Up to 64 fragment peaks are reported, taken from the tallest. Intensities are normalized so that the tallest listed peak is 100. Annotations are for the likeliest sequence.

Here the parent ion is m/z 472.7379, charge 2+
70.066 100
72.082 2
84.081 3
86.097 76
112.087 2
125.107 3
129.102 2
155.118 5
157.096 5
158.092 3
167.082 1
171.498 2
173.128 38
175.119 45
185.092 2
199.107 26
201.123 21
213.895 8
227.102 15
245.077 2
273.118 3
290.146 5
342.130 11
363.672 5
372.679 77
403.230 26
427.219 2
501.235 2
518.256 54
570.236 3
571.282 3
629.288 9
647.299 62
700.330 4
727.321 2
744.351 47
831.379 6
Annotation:
175.119: y1+
290.146: y2+
403.230: y3+
518.256: y4+
647.299: y5+
744.351: y6+
372.679: y6++
831.379: y7+
201.123: b2+
427.219: b4+
158.092: y1-NH3+
273.118: y2-NH3+
501.235: y4-NH3+
629.288: y5-H2O+
727.321: y6-NH3+
363.672: y6-H2O++
173.128: a2+
157.096: internal-SP-CO
167.082: internal-SP-H2O
185.092: internal-SP
199.107: internal-PE-CO
227.102: internal-PE
245.077: internal-ED
342.130: internal-PED
70.066: imm P
86.097: imm L/I
112.087: imm R-NH3
Candidate sequences:
1. LSPEDIDR [99%]
Backbone bonds with an ion: 7 of 7; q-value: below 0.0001; Source protein: Uncharacterized protein (DPMN_156142, A0A9D4FP92); Residues: 593-600; Order not fixed by the main ion series: none

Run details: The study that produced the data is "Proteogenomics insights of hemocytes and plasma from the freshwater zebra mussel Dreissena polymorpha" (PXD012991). This sample is of Dreissena polymorpha origin. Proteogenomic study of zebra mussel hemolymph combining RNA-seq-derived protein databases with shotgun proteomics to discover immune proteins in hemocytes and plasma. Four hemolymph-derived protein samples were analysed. Proteins run briefly into SDS-PAGE, excised as a single band, trypsin digested; peptides analysed by LC-MS/MS on a Q Exactive HF. Digested with trypsin.